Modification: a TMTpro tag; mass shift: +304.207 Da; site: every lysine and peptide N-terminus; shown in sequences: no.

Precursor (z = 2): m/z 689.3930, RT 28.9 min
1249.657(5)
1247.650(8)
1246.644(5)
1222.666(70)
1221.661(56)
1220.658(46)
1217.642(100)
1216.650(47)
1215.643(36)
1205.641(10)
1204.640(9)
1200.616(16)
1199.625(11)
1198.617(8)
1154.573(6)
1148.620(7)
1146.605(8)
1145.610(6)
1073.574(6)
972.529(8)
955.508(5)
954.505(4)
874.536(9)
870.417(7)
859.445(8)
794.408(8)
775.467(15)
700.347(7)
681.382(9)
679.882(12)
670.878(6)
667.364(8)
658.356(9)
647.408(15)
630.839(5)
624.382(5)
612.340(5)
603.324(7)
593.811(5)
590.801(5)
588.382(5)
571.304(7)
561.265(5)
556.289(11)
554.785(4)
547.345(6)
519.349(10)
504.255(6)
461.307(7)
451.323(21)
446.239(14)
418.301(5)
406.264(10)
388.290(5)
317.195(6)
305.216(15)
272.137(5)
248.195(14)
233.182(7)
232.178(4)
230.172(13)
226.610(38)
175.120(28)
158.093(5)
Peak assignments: 175.120 (y1+), 504.255 (y4+), 603.324 (y5+), 859.445 (y7+), 972.529 (y8+), 406.264 (b1+), 519.349 (b2+), 647.408 (b3+), 775.467 (b4+), 874.536 (b5+), 158.093 (y1-NH3+), 272.137 (y2-NH3+), 955.508 (y8-NH3+), 305.216 (tag ion)
Matches:
1. TLQQVSQNR: 0.90
Mods: only the fixed ones
Theoretical neutral mass: 1376.7697 Da
Precursor mass error: +1.3 ppm
Matched intensity: 17%
Protein match: Teashirt homolog 3 (Tshz3, Q8CGV9)
Residues: 175-183
Protein's organism: Mus musculus
Neutral mass: 1376.771 Da

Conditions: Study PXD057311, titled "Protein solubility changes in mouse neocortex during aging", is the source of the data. Biological source: Mus musculus. Sample conditions: run type: fraction series; material: neocortex; fraction: basic pH fraction 64. The digest was prepared with trypsin. Instrument: Orbitrap Exploris 480, HCD.